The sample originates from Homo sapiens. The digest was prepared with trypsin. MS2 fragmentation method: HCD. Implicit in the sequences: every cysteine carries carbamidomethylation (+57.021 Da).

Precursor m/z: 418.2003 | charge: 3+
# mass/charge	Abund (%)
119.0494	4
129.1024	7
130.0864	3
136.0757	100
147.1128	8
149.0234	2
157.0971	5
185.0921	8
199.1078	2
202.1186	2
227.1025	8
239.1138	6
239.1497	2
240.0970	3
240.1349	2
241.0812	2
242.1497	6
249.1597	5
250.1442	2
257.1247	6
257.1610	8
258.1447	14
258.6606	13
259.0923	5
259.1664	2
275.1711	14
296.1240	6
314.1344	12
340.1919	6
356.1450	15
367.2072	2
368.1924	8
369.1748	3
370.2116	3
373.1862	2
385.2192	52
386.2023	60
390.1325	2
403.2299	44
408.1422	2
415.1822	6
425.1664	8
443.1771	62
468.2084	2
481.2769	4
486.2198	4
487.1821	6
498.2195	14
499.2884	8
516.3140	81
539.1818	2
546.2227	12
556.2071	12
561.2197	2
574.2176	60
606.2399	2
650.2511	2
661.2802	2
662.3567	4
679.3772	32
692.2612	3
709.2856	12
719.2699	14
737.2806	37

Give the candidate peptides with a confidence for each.
SPEEMYIQQK (99%)

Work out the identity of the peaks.
m/z 129.1024: y1-H2O+
m/z 130.0864: y1-NH3+
m/z 136.0757: Imm-Y
m/z 147.1128: y1+
m/z 157.0971: a2+
m/z 185.0921: b2+
m/z 199.1078: int(PE-CO)
m/z 202.1186: y3++
m/z 227.1025: int(PE)
m/z 241.0812: int(EE-H2O)
m/z 242.1497: int(IQ)
m/z 250.1442: y4-NH3++
m/z 257.1247: int(QQ)
m/z 257.1610: y2-H2O+
m/z 258.1447: y2-NH3+
m/z 258.6606: y4++
m/z 259.0923: int(EE)
m/z 275.1711: y2+
m/z 296.1240: b3-H2O+
m/z 314.1344: b3+
m/z 340.1919: y5++
m/z 356.1450: int(PEE)
m/z 370.2116: int(IQQ)
m/z 385.2192: y3-H2O+
m/z 386.2023: y3-NH3+
m/z 390.1325: int(EEM)
m/z 403.2299: y3+
m/z 415.1822: a4+
m/z 425.1664: b4-H2O+
m/z 443.1771: b4+
m/z 487.1821: int(PEEM)
m/z 499.2884: y4-NH3+
m/z 516.3140: y4+
m/z 546.2227: a5+
m/z 556.2071: b5-H2O+
m/z 574.2176: b5+
m/z 650.2511: int(PEEMY)
m/z 662.3567: y5-NH3+
m/z 679.3772: y5+
m/z 709.2856: a6+
m/z 719.2699: b6-H2O+
m/z 737.2806: b6+

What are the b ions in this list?
b2, b3, b4, b5 and b6.

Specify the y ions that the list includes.
y1, y2, y3, y4 and y5.

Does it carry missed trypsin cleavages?
Count: 0.